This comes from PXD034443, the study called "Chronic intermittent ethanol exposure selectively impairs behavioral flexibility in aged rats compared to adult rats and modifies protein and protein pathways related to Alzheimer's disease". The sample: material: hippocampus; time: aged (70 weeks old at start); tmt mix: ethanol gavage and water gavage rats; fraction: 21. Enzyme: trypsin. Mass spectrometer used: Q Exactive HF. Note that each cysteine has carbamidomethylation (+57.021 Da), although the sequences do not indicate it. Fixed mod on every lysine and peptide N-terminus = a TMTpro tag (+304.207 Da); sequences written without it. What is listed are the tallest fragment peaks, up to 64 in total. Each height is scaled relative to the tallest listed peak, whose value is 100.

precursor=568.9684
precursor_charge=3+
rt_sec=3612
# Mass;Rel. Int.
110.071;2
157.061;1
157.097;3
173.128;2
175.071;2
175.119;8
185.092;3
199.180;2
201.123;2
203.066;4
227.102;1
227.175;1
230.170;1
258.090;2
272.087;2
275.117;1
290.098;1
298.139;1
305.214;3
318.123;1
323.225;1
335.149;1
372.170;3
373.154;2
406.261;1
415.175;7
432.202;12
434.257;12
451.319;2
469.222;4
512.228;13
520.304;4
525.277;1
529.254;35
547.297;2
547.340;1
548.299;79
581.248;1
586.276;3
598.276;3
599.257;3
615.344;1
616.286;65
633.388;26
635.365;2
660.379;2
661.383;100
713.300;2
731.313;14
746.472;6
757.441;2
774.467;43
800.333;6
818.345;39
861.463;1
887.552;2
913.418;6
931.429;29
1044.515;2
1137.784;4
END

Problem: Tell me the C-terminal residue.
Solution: Arginine (R)

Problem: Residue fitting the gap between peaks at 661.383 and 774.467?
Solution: They sit 113.084 apart, and that matches leucine or isoleucine (L/I) (residue mass 113.084).

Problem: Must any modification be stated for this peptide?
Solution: No.

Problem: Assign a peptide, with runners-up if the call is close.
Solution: ENLLLSDSPPCR
Conf.: confident
Lower-ranked matches: none

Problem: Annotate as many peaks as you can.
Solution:
175.12	y1
335.15	y2
432.20	y3
529.25	y4
616.29	y5
731.31	y6
818.35	y7
931.43	y8
1044.52	y9
434.26	b1
548.30	b2
661.38	b3
774.47	b4
887.55	b5
318.12	y2-NH3
415.18	y3-NH3
512.23	y4-NH3
598.28	y5-H2O
599.26	y5-NH3
713.30	y6-H2O
800.33	y7-H2O
913.42	y8-H2O
757.44	b4-NH3
406.26	a1
520.30	a2
633.39	a3
746.47	a4
157.10	internal-SP-CO
173.13	internal-LS-CO
175.07	internal-SD-CO
185.09	internal-SP
199.18	internal-LL-CO
201.12	internal-LS
203.07	internal-SD
227.18	internal-LL
258.09	internal-PC
272.09	internal-SDS-H2O
290.10	internal-SDS
305.21	intact tag

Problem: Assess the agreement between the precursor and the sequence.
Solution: The theoretical value, m/z 568.9685, yields a relative error of -0.2 ppm.

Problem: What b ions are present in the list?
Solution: b1, b2, b3, b4 and b5.

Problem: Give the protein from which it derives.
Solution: Rho-associated protein kinase 2 (Rock2, Q62868), residues 418 to 429.

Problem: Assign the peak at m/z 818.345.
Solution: The peak at m/z 818.345 is assigned to y7, which represents the last 7 residues (SDSPPCR), charge 1+.